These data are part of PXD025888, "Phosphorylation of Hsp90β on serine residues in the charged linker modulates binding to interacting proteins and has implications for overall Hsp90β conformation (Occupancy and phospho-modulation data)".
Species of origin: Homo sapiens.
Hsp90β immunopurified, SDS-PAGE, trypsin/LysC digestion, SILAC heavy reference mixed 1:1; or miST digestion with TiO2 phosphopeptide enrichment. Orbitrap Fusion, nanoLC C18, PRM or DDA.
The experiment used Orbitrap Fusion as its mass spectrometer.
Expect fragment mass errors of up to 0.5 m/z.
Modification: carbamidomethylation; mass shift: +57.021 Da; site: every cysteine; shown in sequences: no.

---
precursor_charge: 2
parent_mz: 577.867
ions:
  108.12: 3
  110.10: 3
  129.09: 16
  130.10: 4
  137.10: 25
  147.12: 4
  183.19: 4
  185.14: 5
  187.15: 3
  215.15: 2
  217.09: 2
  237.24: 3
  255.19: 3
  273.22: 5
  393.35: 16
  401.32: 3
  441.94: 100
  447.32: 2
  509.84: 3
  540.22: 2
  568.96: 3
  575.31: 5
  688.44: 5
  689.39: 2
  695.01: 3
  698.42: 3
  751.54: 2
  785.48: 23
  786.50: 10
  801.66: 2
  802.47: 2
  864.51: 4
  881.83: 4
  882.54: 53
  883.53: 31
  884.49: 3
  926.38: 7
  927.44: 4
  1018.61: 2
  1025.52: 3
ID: K[+8.0142]K[+8.0142]PPIQYVR[+10.0083]
P(correct): 0.99
Other candidates: none
Modified residues: a heavy SILAC label on K1, a heavy SILAC label on K2 and a heavy SILAC label on R9
Bonds covered: 7 of 8
Protein's organism: Homo sapiens
Observed mass: 1153.719 Da
Order taken from the database: Y7-V8
Marked peaks:
185.14 → y1
255.19 → b2-H2O
273.22 → b2
393.35 → y6++
441.94 → y7++
447.32 → y3
509.84 → y8++
568.96 → p-H2O++
575.31 → y4
688.44 → y5
689.39 → y5 M+1
785.48 → y6
786.50 → y6 M+1
864.51 → y7-H2O
882.54 → y7
883.53 → y7 M+1
1018.61 → y8